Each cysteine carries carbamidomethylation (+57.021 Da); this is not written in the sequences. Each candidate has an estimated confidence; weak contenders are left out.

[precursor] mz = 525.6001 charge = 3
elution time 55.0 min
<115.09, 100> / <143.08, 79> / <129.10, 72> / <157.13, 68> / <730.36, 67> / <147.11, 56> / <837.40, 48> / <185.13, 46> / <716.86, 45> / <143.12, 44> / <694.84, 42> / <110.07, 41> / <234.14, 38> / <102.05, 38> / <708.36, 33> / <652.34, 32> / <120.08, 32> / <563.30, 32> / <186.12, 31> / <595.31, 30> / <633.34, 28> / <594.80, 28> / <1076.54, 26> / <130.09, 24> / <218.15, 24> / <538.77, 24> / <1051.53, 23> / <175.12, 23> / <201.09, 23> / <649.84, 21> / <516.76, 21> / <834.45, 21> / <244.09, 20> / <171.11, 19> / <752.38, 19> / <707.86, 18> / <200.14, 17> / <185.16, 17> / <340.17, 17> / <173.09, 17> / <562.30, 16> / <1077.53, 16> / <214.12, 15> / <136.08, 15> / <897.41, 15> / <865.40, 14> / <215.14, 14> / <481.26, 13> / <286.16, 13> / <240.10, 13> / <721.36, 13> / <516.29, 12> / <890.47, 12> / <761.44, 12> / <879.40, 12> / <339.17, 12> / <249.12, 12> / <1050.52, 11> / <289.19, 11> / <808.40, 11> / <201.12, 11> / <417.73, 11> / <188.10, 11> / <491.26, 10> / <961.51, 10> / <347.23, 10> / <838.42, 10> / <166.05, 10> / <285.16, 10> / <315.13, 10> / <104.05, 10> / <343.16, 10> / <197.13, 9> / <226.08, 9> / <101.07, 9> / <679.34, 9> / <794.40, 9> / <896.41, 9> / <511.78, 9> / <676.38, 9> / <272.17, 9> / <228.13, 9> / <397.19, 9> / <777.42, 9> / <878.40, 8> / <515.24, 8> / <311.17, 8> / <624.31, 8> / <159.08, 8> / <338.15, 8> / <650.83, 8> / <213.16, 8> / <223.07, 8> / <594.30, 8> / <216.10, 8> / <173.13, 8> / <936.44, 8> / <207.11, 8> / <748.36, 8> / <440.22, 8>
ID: AAENIDAEKAAAMAAK - 99%
Modifications: none
Calculated monoisotopic mass: 1573.7770 Da
Share of listed intensity explained: 36%
Bonds covered: 12 of 15
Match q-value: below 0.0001
Precursor neutral mass: 1573.778 Da
Order not shown by the fragments: N4-I5, E8-K9, A12-M13
Peaks accounted for:
ion	m/z
E immonium	102.05
M immonium	104.05
a2	115.09
y1-H2O	129.10
y1-NH3	130.09
b2	143.08
y1	147.11
y2-H2O	200.14
y2-NH3	201.12
int. AAA	214.12
y2	218.15
y3	289.19
int. AEN	315.13
int. NID	343.16
y10^2	481.26
y5	491.26
y11^2	538.77
y6	562.30
y7	633.34
y13^2	652.34
y14-H2O^2	707.86
y14^2	716.86
y15^2	752.38
y9	890.47
y10	961.51
y11	1076.54
Likely interfering peptide: LAAEHGTDTLSEISK (3+), giving b2 185.13, y2 234.14, y3 347.23, y5 563.30, y6 676.38, b9 896.41

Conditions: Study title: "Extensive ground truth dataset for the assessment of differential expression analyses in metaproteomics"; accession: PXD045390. Proteins were cut into peptides with trypsin. Peptides were fragmented with HCD and the spectra were recorded on Orbitrap Exploris 480.